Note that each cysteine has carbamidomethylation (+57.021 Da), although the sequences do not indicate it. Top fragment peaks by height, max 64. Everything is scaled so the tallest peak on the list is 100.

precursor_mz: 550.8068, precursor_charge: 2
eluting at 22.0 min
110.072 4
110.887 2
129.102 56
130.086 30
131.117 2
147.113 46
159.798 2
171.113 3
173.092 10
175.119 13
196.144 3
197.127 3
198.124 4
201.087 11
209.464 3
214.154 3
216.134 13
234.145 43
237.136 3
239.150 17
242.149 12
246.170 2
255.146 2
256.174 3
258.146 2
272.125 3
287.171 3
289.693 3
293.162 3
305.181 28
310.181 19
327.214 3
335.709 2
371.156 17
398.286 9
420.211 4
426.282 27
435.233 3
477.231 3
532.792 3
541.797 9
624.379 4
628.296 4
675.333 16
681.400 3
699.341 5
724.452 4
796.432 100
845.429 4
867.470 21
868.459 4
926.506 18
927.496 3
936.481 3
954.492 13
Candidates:
  VRAVPTGDASK (99%)
PTMs: none | Formula: C46H81N15O16 | Calculated monoisotopic mass: 1099.5986 Da | Error: +0.4 ppm | Explained intensity: 82% | Bond coverage: 8 of 10 | Protein: Filamin-A (FLNA, P21333) | Protein's organism: Homo sapiens | Residues the ladder does not order: V1-R2, P5-T6
Fragment ions: y1-H2O 129.102; y1-NH3 130.086; y1 147.113; int(AV) 171.113; int(VP) 197.127; y2-H2O 216.134; y2 234.145; b2-NH3 239.150; b2 256.174; y3-H2O 287.171; y3 305.181; b3-NH3 310.181; b3 327.214; int(PTGD) 371.156; a4 398.286; y4 420.211; b4 426.282; y5 477.231; p-H2O^2 541.797; b6 624.379; y7 675.333; b7 681.400; b8 796.432; y9 845.429; b9 867.470; a10 926.506; b10-H2O 936.481; b10 954.492

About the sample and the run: Species of origin: Homo sapiens. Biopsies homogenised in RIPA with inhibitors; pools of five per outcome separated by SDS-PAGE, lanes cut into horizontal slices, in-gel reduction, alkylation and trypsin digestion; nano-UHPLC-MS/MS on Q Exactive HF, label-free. Digestion protease: trypsin. Spectrometer: Q Exactive HF.